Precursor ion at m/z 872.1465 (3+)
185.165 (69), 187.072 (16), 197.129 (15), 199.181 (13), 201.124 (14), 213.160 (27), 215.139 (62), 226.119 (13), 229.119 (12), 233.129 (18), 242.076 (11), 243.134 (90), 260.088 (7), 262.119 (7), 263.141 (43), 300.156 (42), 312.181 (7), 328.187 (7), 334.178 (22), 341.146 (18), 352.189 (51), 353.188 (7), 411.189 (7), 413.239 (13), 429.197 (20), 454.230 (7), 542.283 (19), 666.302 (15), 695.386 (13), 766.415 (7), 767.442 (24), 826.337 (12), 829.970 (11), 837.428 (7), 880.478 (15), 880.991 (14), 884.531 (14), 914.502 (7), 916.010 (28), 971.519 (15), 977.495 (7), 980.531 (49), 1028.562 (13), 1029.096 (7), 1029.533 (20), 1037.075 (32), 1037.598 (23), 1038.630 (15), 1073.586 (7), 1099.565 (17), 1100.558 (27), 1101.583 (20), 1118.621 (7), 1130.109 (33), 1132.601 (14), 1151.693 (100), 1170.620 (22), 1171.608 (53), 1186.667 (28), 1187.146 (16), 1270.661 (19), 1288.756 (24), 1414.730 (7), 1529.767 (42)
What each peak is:
- y8, 884.531
- y11 +PAV, 1151.693
- y12 +H, 1288.756
- y15++ +LEQ, 829.970
- y16++ +T, 880.478
- y17++ +A, 916.010
- y18++ +E, 980.531
- y19++ +I, 1037.075
- y20++ +E, 1101.583
- y21++ +G, 1130.109
- y22++ +L, 1186.667
- b2 +IE, 243.134
- b4 +LG, 413.239
- b5 +E, 542.283
- b19++, 1029.533
- y10-NH3, 1037.598
- y18-H2O++, 971.519
- y19-NH3++, 1028.562
- b8-H2O, 837.428
- a2, 215.139
- int(VL-CO), 185.165
- int(GE), 187.072
- int(VL), 213.160
- int(ELG), 300.156
- int(ELGE), 429.197
Sequences that fit:
  IELGEIEATLEQHPAVQQAVVLAR, 0.99
Mods: none
Chemical formula: C115H192N32O37
Theoretical neutral mass: 2613.4126 Da
Error: +1.9 ppm
Share of listed intensity explained: 56%
Bond coverage: 12 of 23
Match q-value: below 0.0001
Protein: Non-ribosomal peptide synthase (MXAN_4414, Q1D438)
Species: Myxococcus xanthus

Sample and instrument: The specimen is from Myxococcus xanthus DK 1622. The sample: strain: DK1622 derivative. Protease: trypsin. Measurements were performed with Q Exactive as the instrument.